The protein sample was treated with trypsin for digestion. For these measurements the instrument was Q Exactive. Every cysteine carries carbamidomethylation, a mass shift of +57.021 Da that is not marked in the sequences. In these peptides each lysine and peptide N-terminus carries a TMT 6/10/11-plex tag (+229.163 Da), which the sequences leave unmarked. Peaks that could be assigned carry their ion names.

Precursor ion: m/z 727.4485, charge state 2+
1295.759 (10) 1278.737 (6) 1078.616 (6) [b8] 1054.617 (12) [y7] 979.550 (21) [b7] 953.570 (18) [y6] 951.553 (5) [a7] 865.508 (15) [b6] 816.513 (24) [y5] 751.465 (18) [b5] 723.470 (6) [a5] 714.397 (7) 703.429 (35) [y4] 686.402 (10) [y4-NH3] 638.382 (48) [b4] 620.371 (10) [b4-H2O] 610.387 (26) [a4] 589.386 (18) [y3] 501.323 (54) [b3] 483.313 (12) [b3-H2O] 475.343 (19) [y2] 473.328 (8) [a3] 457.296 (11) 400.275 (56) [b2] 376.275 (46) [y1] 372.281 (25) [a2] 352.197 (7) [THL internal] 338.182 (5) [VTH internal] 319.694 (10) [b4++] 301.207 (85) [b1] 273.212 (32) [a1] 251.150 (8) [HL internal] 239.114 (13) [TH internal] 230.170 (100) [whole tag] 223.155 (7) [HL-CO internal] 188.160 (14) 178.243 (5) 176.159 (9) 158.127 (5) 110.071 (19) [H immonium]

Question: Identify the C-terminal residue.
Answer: Residue: lysine (K).

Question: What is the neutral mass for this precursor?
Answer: Multiplying (m/z − 1.00728) by 2 gives a neutral mass of 1452.882 Da.

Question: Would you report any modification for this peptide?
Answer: No, nothing to report.

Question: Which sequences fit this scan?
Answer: {"AVTHLNNVK": "99%"}

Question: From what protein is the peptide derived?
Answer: Heterogeneous nuclear ribonucleoprotein L-like (HNRNPLL, Q8WVV9), residues 388 to 396.

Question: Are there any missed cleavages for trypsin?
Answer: The peptide contains none.

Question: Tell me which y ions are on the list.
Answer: y1, y2, y3, y4, y5, y6 and y7.

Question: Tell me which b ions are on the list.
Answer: b1, b2, b3, b4, b5, b6, b7 and b8.